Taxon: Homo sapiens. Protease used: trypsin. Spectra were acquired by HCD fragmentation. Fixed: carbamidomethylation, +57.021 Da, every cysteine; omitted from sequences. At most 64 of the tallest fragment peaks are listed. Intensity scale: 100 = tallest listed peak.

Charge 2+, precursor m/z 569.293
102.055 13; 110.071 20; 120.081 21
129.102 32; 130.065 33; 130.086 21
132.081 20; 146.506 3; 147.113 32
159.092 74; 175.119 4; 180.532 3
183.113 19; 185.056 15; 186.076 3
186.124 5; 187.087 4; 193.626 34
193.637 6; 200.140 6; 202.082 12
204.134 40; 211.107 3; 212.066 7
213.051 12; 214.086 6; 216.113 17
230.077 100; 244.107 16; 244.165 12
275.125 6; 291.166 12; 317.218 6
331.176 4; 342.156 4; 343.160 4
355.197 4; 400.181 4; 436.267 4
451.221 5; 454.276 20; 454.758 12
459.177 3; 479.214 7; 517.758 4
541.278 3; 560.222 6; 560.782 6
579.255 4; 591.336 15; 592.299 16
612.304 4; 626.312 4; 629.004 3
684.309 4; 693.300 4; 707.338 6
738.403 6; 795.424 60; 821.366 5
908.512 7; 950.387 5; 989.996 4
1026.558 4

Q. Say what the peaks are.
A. 110.071: imm H, 120.081: imm F, 129.102: y1-H2O, 130.086: y1-NH3, 147.113: y1, 186.124: y2-H2O, 202.082: a2, 204.134: y2, 212.066: b2-H2O, 213.051: b2-NH3, 230.077: b2, 275.125: int(HH), 317.218: y3, 342.156: int(GFH), 343.160: b3, 400.181: b4, 436.267: y4-H2O, 454.276: y4, 454.758: y8²⁺, 479.214: int(GFHH), 560.782: p-NH3²⁺, 591.336: y5, 684.309: b6, 738.403: y6, 795.424: y7, 821.366: b7, 908.512: y8

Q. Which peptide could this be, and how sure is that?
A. DNIGFHHLGK
P(correct): 0.99

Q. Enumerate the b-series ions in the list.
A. b2, b3, b4, b6 and b7.

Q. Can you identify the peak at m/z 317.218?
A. The ion observed at m/z 317.218 is y3. It represents the last 3 residues (LGK), charge 1+.